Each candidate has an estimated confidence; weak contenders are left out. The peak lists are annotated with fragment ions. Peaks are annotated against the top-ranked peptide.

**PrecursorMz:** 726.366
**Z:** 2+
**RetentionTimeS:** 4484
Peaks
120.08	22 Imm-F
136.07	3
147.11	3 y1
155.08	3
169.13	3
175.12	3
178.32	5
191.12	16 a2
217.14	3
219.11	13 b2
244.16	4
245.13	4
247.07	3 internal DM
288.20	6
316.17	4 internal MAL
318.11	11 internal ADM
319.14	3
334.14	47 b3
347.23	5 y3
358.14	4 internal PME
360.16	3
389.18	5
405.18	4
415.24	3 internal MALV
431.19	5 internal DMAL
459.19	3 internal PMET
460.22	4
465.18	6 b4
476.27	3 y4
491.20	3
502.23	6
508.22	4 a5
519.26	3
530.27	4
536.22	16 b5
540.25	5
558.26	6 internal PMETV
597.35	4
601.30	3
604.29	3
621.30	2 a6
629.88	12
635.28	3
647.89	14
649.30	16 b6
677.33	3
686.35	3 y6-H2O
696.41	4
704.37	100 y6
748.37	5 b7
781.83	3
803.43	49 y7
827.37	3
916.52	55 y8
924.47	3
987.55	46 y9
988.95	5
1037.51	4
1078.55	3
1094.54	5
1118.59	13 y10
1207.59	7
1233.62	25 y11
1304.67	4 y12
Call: FADMALVPMETVK
P(correct): 99%
Other candidates: nothing close
Modified residues: none | Molecular formula: C65H106N14O19S2 | Calculated mass: 1450.7200 Da | Share of listed intensity explained: 77% | Bonds covered: 10 of 12 | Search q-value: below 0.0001 | Measured neutral mass: 1450.717 Da | Order not shown by the fragments: P8-M9, T11-V12

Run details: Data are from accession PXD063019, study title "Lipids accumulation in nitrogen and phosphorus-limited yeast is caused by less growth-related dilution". Organisms in this study: Yarrowia lipolytica and Rhodotorula toruloides. Cryomilled cells lysed in SDS, reduced, NEM-alkylated, methanol-chloroform precipitated, UPS2 spiked, LysC/trypsin digested, medium-pH reverse-phase fractionated into 24 fractions; label-free DDA on nLC-1200 with Orbitrap Fusion Lumos, 90-min gradient. Sample conditions: strain: IFO0880; material: cells; method: label-free data-dependent acquisition, Orbitrap Fusion Lumos. Digestion: trypsin. Ions fragmented via HCD.